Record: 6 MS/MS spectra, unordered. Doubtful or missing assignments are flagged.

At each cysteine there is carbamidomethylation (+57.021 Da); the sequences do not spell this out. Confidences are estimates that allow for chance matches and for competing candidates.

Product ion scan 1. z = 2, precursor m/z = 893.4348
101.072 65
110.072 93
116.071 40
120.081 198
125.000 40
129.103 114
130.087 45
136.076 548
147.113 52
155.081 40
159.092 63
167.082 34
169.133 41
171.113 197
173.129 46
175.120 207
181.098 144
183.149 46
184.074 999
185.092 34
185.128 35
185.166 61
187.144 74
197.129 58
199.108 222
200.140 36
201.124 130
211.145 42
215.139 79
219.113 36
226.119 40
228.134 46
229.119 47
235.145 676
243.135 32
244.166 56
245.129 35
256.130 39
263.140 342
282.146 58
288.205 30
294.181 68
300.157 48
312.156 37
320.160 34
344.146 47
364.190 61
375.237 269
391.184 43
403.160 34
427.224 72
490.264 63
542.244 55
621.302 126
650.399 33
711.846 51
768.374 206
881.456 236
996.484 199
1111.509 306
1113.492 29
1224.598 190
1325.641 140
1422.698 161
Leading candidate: YVTPTLDDLFMDSIR (0.99)
Modifications: none; Theoretical neutral mass: 1784.8655 Da; Mass error: -5.8 ppm; Explained intensity: 68%; From protein: Transmembrane protein UsgS (NCU02360, Q7S4W6); Protein's organism: Neurospora crassa; Neutral mass: 1784.855 Da; Residues the ladder does not order: Y1-V2
Fragment matches: 235.145 = a_2, 136.076 = Y immonium, 263.140 = b_2, 1111.509 = y_9, 375.237 = y_3, 881.456 = y_7, 199.108 = TP internal, 175.120 = y_1, 768.374 = y_6, 996.484 = y_8, 120.081 = F immonium, 171.113 = TP-CO internal, 1224.598 = y_10, 1422.698 = y_12, 181.098 = TP-H2O internal, 1325.641 = y_11, 201.124 = VT internal, 621.302 = y_5, 215.139 = TL internal, 187.144 = TL-CO internal, 490.264 = y_4, 364.190 = b_3, 197.129 = TL-H2O internal, 282.146 = TPT-H2O internal, 542.244 = PTLDD internal, 711.846 = y_12 2+, 300.157 = TPT internal, 344.146 = LDD internal, 229.119 = LD internal, 173.129 = VT-CO internal, 245.129 = b_2-H2O, 288.205 = y_2

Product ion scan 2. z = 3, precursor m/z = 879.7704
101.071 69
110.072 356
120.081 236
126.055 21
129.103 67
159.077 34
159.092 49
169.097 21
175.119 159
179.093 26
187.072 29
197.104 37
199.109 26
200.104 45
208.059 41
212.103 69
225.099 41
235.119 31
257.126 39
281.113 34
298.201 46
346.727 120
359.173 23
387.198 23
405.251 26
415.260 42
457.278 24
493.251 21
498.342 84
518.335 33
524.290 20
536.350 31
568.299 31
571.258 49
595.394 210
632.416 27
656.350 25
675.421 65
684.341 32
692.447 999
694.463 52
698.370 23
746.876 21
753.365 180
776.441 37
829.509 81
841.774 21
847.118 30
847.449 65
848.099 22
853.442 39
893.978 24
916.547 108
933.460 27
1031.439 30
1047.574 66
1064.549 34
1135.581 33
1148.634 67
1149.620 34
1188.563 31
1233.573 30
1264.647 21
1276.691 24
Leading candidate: DANGGRIS[+79.9663]PTLAQQTMSHPPPLLR (0.98)
Modifications: phosphorylation on S8; Theoretical neutral mass: 2636.2894 Da; Mass error: -0.0 ppm; Explained intensity: 77%; From protein: WD repeat protein (NCU06039, Q7S4E6); Protein's organism: Neurospora crassa; Neutral mass: 2636.289 Da; Residues the ladder does not order: D1-A2, N3-R6, P9-A12, P21-L23
Fragment matches: 692.447 = y_6, 110.072 = H immonium, 595.394 = y_5, 753.365 = b_8-H3PO4, 175.119 = y_1, 346.727 = y_6 2+, 916.547 = y_8, 498.342 = y_4, 829.509 = y_7, 101.071 = Q immonium, 1148.634 = y_10, 1047.574 = y_9, 675.421 = y_6-NH3, 847.449 = precursor-H3PO4 3+ isotope, 571.258 = b_6, 298.201 = y_5 2+, 200.104 = AQ internal, 415.260 = y_7 2+, 225.099 = SH internal, 257.126 = QQ internal, 197.104 = SH-CO internal, 159.077 = a_2, 1064.549 = b_11-H3PO4, 1135.581 = b_12-H3PO4, 518.335 = PPPLL internal, 684.341 = b_7, 568.299 = b_12-H3PO4 2+, 235.119 = HP internal, 1233.573 = b_12, 847.118 = precursor-H3PO4 3+, 1031.439 = b_10-H2O, 187.072 = b_2, 199.109 = PT internal, 405.251 = PPPL internal, 656.350 = a_7, 1276.691 = y_11, 893.978 = y_16 2+, 746.876 = b_15-H3PO4 2+, 524.290 = y_9 2+

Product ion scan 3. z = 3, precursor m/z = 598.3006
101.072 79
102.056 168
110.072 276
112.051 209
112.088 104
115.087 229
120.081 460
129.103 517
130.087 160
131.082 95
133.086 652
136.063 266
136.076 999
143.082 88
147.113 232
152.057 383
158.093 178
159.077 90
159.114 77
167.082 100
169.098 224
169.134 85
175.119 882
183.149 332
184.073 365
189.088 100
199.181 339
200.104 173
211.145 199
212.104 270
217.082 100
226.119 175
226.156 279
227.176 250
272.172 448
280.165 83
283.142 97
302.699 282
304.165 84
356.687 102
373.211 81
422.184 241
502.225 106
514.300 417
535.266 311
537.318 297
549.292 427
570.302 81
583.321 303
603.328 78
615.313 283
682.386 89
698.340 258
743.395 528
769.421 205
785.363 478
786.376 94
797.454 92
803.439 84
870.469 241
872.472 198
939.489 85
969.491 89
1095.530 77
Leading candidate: SEERIPLTSVS[+79.9663]PIER (0.95)
Modifications: phosphorylation on S11; Theoretical neutral mass: 1791.8768 Da; Mass error: +1.8 ppm; Explained intensity: 22%; From protein: pH-response regulator protein palI/prr-5 (prr-5, Q7SFN5); Protein's organism: Neurospora crassa; Neutral mass: 1791.880 Da; Residues the ladder does not order: S1-E2, E3-R4, L7-S11, P12-I13
Fragment matches: 175.119 = y_1, 514.300 = y_4, 583.321 = y_5-H3PO4, 615.313 = b_5, 870.469 = y_8-H3PO4, 769.421 = y_7-H3PO4, 158.093 = y_1-NH3, 102.056 = E immonium, 502.225 = b_4, 112.088 = R-NH3 immonium, 356.687 = b_6 2+, 217.082 = b_2, 189.088 = a_2, 682.386 = y_6-H3PO4, 304.165 = y_2

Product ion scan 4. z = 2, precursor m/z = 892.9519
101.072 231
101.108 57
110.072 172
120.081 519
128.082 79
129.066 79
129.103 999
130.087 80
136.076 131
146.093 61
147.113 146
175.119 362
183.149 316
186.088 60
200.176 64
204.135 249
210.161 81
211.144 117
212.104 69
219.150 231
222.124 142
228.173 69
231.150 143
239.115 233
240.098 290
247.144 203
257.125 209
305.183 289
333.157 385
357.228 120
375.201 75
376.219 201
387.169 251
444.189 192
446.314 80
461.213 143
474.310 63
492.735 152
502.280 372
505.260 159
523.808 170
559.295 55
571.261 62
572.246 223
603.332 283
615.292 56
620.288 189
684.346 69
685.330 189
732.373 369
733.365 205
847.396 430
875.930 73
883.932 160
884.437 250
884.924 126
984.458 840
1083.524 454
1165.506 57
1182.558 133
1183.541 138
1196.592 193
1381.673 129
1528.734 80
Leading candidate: QQFGQLVHDETPMVR (0.90)
Modifications: none; Theoretical neutral mass: 1783.8676 Da; Mass error: +12.1 ppm; Explained intensity: 59%; From protein: Protein phosphatase PP2A regulatory subunit A (NCU00488, A7UVV2); Protein's organism: Neurospora crassa; Neutral mass: 1783.889 Da; Residues the ladder does not order: P12-V14
Fragment matches: 984.458 = y_8, 120.081 = F immonium, 1083.524 = y_9, 847.396 = y_7, 333.157 = QFG internal, 502.280 = y_4, 732.373 = y_6, 175.119 = y_1, 240.098 = b_2-NH3, 603.332 = y_5, 387.169 = b_3-NH3, 884.437 = precursor-NH3 2+, 239.115 = b_2-H2O, 101.072 = a_1, 572.246 = b_5-NH3, 257.125 = b_2, 1196.592 = y_10, 444.189 = b_4-NH3, 685.330 = b_6-NH3, 110.072 = H immonium, 883.932 = precursor-H2O 2+, 492.735 = y_8 2+, 461.213 = b_4, 1182.558 = b_10, 1381.673 = y_12, 1528.734 = y_13, 684.346 = b_6-H2O, 571.261 = b_5-H2O, 186.088 = GQ internal, 1165.506 = b_10-NH3

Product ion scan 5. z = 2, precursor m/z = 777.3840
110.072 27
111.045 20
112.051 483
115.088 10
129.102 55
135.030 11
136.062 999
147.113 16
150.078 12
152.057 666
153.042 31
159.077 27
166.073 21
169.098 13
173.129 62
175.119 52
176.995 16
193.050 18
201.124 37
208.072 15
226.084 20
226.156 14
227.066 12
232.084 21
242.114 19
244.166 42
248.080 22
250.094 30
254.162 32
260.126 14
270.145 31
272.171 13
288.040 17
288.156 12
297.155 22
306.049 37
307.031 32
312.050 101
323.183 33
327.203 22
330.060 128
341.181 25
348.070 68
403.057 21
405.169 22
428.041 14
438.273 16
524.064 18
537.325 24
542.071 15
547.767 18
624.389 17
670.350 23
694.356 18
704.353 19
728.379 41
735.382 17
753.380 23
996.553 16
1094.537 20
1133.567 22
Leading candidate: SLSATPAQSASKT[+79.9663]PK (0.65); SLSATPAQS[+79.9663]ASKTPK (0.15); SLSATPAQSAS[+79.9663]KTPK (0.10)
From protein: Chromo domain-containing protein (NCU08362, V5IQU3); Protein's organism: Neurospora crassa; Neutral mass: 1552.753 Da
Fragment matches, assuming the first: 173.129 = a_2, 129.102 = y_1-H2O, 244.166 = y_2, 201.124 = b_2, 270.145 = b_3-H2O, 341.181 = b_4-H2O, 327.203 = y_3-H3PO4, 547.767 = y_10 2+, 147.113 = y_1, 996.553 = y_10-H3PO4, 226.156 = y_2-H2O, 288.156 = b_3

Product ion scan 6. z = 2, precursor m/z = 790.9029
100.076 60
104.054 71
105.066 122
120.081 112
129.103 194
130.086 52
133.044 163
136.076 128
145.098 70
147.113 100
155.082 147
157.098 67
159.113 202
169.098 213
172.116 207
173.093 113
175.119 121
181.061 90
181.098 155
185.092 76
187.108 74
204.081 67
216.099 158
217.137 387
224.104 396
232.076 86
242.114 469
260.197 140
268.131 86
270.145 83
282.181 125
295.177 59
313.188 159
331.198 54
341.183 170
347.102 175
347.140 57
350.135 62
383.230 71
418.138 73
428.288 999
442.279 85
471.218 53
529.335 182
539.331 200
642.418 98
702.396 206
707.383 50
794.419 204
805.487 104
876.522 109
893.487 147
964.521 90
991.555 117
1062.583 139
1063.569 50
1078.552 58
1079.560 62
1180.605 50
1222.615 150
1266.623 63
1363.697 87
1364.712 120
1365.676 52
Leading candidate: ATSVCADAYLTPAIK (0.99)
Modifications: only the fixed ones; Theoretical neutral mass: 1579.7916 Da; Mass error: -0.2 ppm; Explained intensity: 48%; From protein: 5-oxoprolinase (NCU04569, V5INS7); Protein's organism: Neurospora crassa; Neutral mass: 1579.791 Da; Residues the ladder does not order: A1-T2, S3-V4, P12-A13
Fragment matches: 428.288 = y_4, 242.114 = b_3-H2O, 129.103 = y_1-H2O, 529.335 = y_5, 347.102 = CAD internal, 341.183 = b_4-H2O, 133.044 = C(cam) immonium, 1222.615 = y_11, 155.082 = b_2-H2O, 260.197 = y_2, 1062.583 = y_10, 136.076 = Y immonium, 282.181 = PAI internal, 991.555 = y_9, 173.093 = b_2, 876.522 = y_8, 805.487 = y_7, 147.113 = y_1, 642.418 = y_6, 270.145 = TPA internal, 418.138 = CADA internal, 383.230 = LTPA internal, 145.098 = a_2, 350.135 = DAY internal, 347.140 = SVC internal, 130.086 = y_1-NH3

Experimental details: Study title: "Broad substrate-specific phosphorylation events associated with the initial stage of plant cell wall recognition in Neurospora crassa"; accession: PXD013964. This one is from Neurospora crassa. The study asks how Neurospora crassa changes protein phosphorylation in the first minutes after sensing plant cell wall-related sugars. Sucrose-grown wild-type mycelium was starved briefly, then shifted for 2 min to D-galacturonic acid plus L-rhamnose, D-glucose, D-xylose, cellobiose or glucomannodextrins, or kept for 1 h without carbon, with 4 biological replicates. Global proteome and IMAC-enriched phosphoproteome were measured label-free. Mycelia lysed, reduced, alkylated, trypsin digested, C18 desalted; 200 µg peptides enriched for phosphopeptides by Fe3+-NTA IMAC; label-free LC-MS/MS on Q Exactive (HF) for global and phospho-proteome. The peptides result from digestion with trypsin.